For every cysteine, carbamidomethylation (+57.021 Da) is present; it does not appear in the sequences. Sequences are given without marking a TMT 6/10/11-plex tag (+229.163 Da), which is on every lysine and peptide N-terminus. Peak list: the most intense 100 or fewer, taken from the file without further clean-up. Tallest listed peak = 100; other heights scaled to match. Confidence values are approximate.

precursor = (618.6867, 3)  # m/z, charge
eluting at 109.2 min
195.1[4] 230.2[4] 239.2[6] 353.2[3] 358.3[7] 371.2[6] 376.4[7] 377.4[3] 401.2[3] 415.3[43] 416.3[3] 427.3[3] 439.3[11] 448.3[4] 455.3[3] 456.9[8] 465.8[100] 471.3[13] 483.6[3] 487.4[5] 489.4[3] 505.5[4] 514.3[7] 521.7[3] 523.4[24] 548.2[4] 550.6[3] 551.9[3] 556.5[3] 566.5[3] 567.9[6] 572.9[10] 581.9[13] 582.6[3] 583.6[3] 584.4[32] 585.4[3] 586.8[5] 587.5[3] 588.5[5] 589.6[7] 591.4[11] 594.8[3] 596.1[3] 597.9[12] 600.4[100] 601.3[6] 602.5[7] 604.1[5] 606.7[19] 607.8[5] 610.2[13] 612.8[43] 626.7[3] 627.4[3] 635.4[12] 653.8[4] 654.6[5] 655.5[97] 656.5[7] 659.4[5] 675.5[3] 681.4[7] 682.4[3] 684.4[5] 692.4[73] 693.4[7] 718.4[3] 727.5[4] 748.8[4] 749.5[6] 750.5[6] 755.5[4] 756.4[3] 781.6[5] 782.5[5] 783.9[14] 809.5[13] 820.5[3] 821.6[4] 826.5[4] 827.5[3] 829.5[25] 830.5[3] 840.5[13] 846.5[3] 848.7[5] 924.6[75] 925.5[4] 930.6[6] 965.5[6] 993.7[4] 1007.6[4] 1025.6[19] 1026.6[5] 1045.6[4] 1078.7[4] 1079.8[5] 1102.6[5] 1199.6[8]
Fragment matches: 635.4 is y5 | 692.4 is y6 | 829.5 is y7 | 415.3 is y7^2+ | 930.6 is y8 | 465.8 is y8^2+ | 1045.6 is y9 | 523.4 is y9^2+ | 1102.6 is y10 | 1199.6 is y11 | 600.4 is y11^2+ | 358.3 is b1 | 471.3 is b2 | 584.4 is b3 | 655.5 is b4 | 809.5 is b6 | 924.6 is b7 | 1025.6 is b8 | 581.9 is b9^2+ | 610.2 is b10^2+ | 783.9 is b13^2+ | 840.5 is b14^2+ | 591.4 is y11-18^2+ | 572.9 is b9-18^2+ | 556.5 is a3 | 612.8 is parent-18^3+ | 585.4 is b3 isotope | 656.5 is b4 isotope | 693.4 is y6 isotope | 830.5 is y7 isotope | 925.5 is b7 isotope | 1026.6 is b8 isotope
Match: QLLAPGN[Deamidated]THGSFLIR
Estimated confidence: secure
Modified residues: deamidation on N7
Molecular formula: C81[13C]4H137N22[15N]O23
Theoretical neutral mass: 1853.0362 Da
Error: +1.1 ppm
Explained intensity: 72%
Protein's organism: Homo sapiens
Stretches of unproven order: S11-L13

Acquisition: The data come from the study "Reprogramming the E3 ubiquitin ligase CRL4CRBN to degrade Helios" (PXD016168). Sample species: Homo sapiens. Recorded for this sample: run type: fraction series; strain: Jurkat; material: cells; health: T-cell acute lymphoblastic leukemia cell line; time: 4 hours; tmt channels: vehicle (DMSO) x3, ALV1 1 µM, ALV2 1 µM; fraction: 11. Cleavage enzyme: trypsin. Instrument: Orbitrap Fusion Lumos (fragmentation by CID). Low-resolution MS/MS; allow 0.5 m/z on fragment masses.